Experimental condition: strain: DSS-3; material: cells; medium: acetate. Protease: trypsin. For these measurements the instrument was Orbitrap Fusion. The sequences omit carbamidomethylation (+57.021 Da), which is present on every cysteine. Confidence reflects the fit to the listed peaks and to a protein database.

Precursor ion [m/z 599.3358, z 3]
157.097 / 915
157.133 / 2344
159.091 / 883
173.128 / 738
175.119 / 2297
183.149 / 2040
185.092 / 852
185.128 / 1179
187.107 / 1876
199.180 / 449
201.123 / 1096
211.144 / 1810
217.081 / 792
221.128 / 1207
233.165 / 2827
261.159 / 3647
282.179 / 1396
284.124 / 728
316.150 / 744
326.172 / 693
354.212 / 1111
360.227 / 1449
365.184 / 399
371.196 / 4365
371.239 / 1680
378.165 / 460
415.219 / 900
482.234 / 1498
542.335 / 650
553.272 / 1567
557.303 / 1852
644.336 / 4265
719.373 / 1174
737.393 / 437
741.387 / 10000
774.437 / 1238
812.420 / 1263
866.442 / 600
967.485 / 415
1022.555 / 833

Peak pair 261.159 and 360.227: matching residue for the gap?
It works out to 99.068, which fits valine (V) (residue mass 99.068).

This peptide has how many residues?
17 amino acid residues.

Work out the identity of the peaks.
175.12 [y1 +R]; 371.24 [y3 +PV]; 557.30 [y5 +GE]; 644.34 [y6 +S]; 741.39 [y7 +P]; 371.20 [y7^2]; 812.42 [y8 +A]; 1022.56 [y10 +PL]; 261.16 [b2 +LF]; 360.23 [b3 +V]; 774.44 [b7]; 354.21 [y3-NH3]; 233.17 [a2]; 157.10 [PS-CO internal]; 157.13 [LA-CO internal]; 173.13 [SL-CO internal]; 183.15 [PL-CO internal]; 185.09 [PS internal]; 185.13 [LA internal]; 187.11 [VS internal]; 201.12 [SL internal]; 211.14 [PL internal]; 282.18 [PLA internal]; 284.12 [GEP internal]; 316.15 [SLD internal]; 326.17 [LDP internal]; 415.22 [VSLD internal]

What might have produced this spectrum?
LFVVSLDPLAPSGEPVR
Reliability: high, 99%

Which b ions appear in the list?
b2, b3 and b7.

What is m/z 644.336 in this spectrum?
mz=644.336; ion=y6; description=the last 6 residues (SGEPVR), charge 1+

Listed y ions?
y1, y3, y5, y6, y7, y8 and y10.

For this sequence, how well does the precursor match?
Error -1.3 ppm vs. calculated m/z 599.3366.